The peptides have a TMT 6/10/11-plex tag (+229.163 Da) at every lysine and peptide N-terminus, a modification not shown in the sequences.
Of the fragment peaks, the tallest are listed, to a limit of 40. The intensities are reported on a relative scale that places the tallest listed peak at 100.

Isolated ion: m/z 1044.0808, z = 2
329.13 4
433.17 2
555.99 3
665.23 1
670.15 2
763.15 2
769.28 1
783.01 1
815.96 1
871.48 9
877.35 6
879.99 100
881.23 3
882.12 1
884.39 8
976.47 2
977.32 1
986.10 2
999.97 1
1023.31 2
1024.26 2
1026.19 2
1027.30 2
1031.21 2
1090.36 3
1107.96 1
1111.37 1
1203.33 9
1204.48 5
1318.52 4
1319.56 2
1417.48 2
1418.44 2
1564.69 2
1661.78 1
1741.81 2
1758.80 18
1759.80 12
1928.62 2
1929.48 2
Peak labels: 879.99 y14^2; 1758.80 y14; 1759.80 y14+i; 1203.33 y9; 884.39 b6; 877.35 y6; 1204.48 y9+i; 329.13 b1; 1318.52 y10; 1090.36 y8; 1319.56 y10+i; 433.17 y2
Possible sequences:
- VPPFVDLNVNSNEGK (firm)
Modifications: only the fixed ones; Molecular formula: C88[13C]8H153N21[15N]2O28; Precursor error: +0.3 ppm; Intensity explained: 76%; Bonds covered: 6 of 14; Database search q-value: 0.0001; Protein: ATP-dependent RNA helicase DDX18 (DDX18, Q9NVP1); Organism: Homo sapiens; Order not fixed by the main ion series: P2-V5, N8-V9, N10-E13, G14-K15

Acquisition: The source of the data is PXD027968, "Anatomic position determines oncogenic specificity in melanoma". The material is from Homo sapiens. Sample conditions: strain: WM3918; material: melanoma cells; genotype: CRKL overexpression; extract: anti-V5 immunoprecipitation; multiplexed groups: V5-tagged CRKL bait (6 replicates) and untagged CRKL control (5 replicates). The enzyme used for digestion was trypsin. Instrument: Orbitrap Fusion Lumos (fragmentation by CID). Fragment masses are of low resolution, good to about 0.5 m/z.